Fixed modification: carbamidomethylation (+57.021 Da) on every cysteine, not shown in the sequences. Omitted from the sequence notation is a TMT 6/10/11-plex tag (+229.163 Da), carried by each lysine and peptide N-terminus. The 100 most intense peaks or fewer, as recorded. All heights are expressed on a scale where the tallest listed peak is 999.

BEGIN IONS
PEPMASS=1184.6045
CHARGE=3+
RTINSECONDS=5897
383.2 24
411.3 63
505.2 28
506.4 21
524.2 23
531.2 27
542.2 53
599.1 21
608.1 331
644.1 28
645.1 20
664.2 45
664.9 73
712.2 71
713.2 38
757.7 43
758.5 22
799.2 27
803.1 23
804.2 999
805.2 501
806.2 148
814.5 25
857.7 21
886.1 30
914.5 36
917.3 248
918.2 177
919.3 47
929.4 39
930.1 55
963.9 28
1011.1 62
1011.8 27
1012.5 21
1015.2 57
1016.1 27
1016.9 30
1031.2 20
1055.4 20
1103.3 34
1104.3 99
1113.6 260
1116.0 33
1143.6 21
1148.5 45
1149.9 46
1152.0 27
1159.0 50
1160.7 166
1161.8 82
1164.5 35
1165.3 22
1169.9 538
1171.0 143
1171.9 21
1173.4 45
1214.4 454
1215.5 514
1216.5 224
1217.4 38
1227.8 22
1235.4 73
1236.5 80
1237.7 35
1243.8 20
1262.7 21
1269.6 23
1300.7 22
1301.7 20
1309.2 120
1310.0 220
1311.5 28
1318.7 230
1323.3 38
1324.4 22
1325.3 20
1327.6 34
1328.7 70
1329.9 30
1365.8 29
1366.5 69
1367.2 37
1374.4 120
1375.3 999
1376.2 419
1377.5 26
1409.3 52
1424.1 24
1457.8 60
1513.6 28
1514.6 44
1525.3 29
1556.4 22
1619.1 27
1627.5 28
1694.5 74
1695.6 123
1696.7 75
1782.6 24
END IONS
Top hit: SPQGLSDTGYSSDGISGSLGEIPSLIPSDEK (0.99)
Theoretical neutral mass: 3550.7932 Da
Precursor error: -0.4 ppm
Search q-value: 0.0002
Residues whose order the peaks leave open: S1-Q3, D7-T8, G9-Y10, S11-I15, S16-L19, G20-E21, P23-L25, P27-D29, E30-K31
Peaks accounted for: 804.2: y5, 1169.9: b22++, 805.2: y5 13C, 1214.4: y9, 608.1: y9++, 917.3: y6, 918.2: y6 13C, 1160.7: b22-H2O++, 1695.6: y14-H2O, 1374.4: b26++, 1309.2: b25-H2O++, 1104.3: b21-H2O++ or b21-NH3++, 1696.7: y14-H2O 13C, 1694.5: b15, 1235.4: b10, 712.2: b5, 1015.2: b8, 542.2: b3, 1159.0: y21++, 929.4: y16++, 713.2: b5 13C, 1327.6: y10, 1513.6: y12, 505.2: y2, 1016.1: b8 13C, 799.2: b6, 599.1: b4

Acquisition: Source species: Mus musculus. The protease here was trypsin. The fragmentation method was CID. Fragment m/z values are accurate only to about 0.5.